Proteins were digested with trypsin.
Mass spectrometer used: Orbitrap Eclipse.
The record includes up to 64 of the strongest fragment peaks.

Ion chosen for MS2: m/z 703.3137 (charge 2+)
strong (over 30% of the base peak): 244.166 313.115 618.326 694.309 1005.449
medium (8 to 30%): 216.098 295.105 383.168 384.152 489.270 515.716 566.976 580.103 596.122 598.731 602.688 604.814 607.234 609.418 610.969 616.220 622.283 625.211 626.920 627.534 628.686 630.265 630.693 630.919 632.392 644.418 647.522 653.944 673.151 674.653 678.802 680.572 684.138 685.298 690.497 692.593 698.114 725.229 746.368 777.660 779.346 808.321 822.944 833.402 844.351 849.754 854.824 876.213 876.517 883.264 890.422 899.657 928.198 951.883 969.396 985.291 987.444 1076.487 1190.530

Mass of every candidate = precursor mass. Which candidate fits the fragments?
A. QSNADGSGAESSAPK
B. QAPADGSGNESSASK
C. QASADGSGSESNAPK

A, i.e. QSNADGSGAESSAPK. b and y ions matched in the spectrum: 9 for A, 1 for B and 1 for C.

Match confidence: 0.99
Ion assignments: 216.098 [b2] | 244.166 [y2] | 313.115 [b3-NH3] | 383.168 [b4-H2O] | 384.152 [b4-NH3] | 489.270 [y5] | 694.309 [precursor-H2O 2+] | 746.368 [y8] | 833.402 [y9] | 890.422 [y10] | 987.444 [y11-H2O] | 1005.449 [y11] | 1076.487 [y12] | 1190.530 [y13]